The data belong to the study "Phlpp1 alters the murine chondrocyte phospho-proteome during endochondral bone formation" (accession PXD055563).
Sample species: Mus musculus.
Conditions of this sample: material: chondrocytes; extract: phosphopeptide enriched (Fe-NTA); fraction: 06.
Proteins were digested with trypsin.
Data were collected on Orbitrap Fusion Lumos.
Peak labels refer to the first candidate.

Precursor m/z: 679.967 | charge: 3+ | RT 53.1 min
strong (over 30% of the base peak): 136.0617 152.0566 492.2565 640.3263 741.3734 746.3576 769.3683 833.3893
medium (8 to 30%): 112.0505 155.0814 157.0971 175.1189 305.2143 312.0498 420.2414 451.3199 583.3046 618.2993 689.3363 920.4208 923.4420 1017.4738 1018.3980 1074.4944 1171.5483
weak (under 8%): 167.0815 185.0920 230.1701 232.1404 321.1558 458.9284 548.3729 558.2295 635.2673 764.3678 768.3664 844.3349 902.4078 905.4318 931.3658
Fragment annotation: 155.0814 internal PG | 157.0971 internal PS-CO | 167.0815 internal PS-H2O | 175.1189 y1 | 185.0920 internal PS | 232.1404 y2 | 305.2143 cleaved tag | 420.2414 b1 | 492.2565 y4 | 558.2295 y11++ | 583.3046 b2 | 618.2993 y6-H3PO4 | 635.2673 y13++ | 640.3263 b3 | 689.3363 y7-H3PO4 | 741.3734 a4 | 746.3576 y8-H3PO4 | 769.3683 b4 | 833.3893 y9-H3PO4 | 844.3349 y8 | 905.4318 b6-H2O | 920.4208 y10-H3PO4 | 923.4420 b6 | 931.3658 y9 | 1017.4738 y11-H3PO4 | 1018.3980 y10 | 1074.4944 y12-H3PO4 | 1171.5483 y13-H3PO4
Possible sequences:
* [TMTpro]-DYGEPGPSSGAGS[Phospho]PYGR - near certain
Modifications: a TMTpro tag on the N-terminus and phosphorylation on S13
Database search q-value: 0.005
Organism: Mus musculus
Observed mass: 2036.879 Da
Order not shown by the fragments: P5-G6, G10-S13, P14-Y15